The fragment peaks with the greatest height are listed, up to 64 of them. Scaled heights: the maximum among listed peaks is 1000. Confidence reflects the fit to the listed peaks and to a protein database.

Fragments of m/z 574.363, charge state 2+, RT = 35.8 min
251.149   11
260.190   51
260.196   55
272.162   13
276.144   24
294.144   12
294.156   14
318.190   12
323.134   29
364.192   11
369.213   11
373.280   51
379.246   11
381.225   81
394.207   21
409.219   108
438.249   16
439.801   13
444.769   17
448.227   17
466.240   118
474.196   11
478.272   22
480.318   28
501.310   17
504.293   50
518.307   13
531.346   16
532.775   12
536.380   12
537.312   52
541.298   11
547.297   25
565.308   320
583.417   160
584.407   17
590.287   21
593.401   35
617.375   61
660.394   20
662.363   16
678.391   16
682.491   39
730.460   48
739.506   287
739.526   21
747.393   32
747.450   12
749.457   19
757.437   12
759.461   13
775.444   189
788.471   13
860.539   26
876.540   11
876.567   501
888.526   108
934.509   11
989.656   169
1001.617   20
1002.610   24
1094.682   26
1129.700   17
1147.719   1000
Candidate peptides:
- SALHGVPILLK 99%
Modifications: none | Elemental formula: C54H94N14O13 | Theoretical neutral mass: 1146.7125 Da | Explained intensity: 82% | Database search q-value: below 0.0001 | Protein: Enantioselective peptide amidase (CCNA_02558, A0A0H3C9E2) | Protein positions: 102-112 | Protein's organism: Caulobacter vibrioides | Neutral mass: 1146.711 Da | Order not shown by the fragments: S1-A2
Annotation: 251.149 int LH; 260.196 y2; 272.162 b3; 294.156 int HGV; 373.280 y3; 381.225 a4; 409.219 b4; 438.249 a5; 444.769 b9²⁺; 448.227 b5-H2O; 466.240 b5; 501.310 b10²⁺; 537.312 a6; 547.297 b6-H2O; 565.308 b6; 583.417 y5; 662.363 b7; 682.491 y6; 739.506 y7; 747.450 a8; 757.437 b8-H2O; 775.444 b8; 860.539 a9; 876.567 y8; 888.526 b9; 989.656 y9; 1001.617 b10; 1147.719 prec

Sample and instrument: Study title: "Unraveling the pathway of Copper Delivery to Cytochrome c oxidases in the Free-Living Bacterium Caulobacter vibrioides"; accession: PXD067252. This one is from Caulobacter vibrioides NA1000. Sample conditions: strain: NA1000; material: whole cells. The proteins were cleaved with trypsin. Instrument of acquisition: timsTOF Pro.